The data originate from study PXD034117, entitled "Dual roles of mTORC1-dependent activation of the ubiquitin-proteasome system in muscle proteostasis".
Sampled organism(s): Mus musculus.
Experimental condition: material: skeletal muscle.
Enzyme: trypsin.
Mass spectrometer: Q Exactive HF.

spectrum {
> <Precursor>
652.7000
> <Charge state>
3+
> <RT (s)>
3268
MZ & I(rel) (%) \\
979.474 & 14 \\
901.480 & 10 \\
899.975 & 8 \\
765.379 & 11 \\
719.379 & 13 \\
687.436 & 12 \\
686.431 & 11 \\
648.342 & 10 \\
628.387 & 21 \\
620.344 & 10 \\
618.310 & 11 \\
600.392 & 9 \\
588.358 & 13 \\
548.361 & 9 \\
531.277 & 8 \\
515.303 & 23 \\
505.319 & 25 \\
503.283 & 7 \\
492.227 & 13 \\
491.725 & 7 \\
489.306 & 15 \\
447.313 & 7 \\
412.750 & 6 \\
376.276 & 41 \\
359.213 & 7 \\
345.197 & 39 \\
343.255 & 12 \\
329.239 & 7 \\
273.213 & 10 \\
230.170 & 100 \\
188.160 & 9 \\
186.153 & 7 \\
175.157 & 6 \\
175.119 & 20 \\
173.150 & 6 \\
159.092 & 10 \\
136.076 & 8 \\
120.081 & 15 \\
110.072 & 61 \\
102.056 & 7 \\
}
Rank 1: [TMT6plex]-DWSFVDK[TMT6plex]DEK[TMT6plex] (0.99)
Molecular formula: C81[13C]12H141N16[15N]3O26; Precursor error: +8.8 ppm; Intensity explained: 49%; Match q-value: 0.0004; Protein: Calpain-3 (Capn3, Q64691); Protein's organism: Mus musculus
Fragment assignments: 376.28 is y1; 505.32 is y2; 620.34 is y3; 489.31 is y4++; 345.20 is b1; 531.28 is b2; 618.31 is b3; 765.38 is b4; 979.47 is b6; 503.28 is a2; 102.06 is immonium E; 120.08 is immonium F; 159.09 is immonium W; 230.17 is tag ion